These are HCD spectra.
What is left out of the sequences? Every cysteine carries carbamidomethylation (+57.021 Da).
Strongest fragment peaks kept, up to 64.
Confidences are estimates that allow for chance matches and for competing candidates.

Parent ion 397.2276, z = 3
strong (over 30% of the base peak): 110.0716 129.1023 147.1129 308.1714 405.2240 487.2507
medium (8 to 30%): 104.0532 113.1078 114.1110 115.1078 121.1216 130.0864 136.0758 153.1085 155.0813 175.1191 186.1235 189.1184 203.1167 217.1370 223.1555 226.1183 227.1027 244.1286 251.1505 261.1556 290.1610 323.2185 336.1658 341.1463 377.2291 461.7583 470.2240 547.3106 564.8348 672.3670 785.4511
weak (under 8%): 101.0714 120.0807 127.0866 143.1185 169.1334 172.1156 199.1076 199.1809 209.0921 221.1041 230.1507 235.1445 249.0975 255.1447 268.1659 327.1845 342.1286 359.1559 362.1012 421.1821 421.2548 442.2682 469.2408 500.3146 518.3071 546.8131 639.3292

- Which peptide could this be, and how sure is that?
  - PGLHIGKPENK - 0.99

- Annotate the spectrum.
  - 110.0716: imm. H
- 127.0866: a2
- 129.1023: y1-H2O
- 130.0864: y1-NH3
- 147.1129: y1
- 155.0813: b2
- 186.1235: internal-GK
- 199.1076: internal-PE-CO
- 203.1167: b4²⁺
- 209.0921: internal-PE-H2O
- 223.1555: internal-LH-CO
- 227.1027: internal-PE
- 244.1286: y4²⁺
- 251.1505: internal-LH
- 261.1556: y2
- 268.1659: b3
- 308.1714: internal-GLH
- 341.1463: internal-PEN
- 377.2291: a4
- 405.2240: b4
- 421.2548: internal-GLHI
- 461.7583: y8²⁺
- 469.2408: y4-H2O
- 470.2240: y4-NH3
- 487.2507: y4
- 518.3071: b5
- 546.8131: y10²⁺
- 672.3670: y6
- 785.4511: y7

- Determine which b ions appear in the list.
  b2, b3, b4 and b5.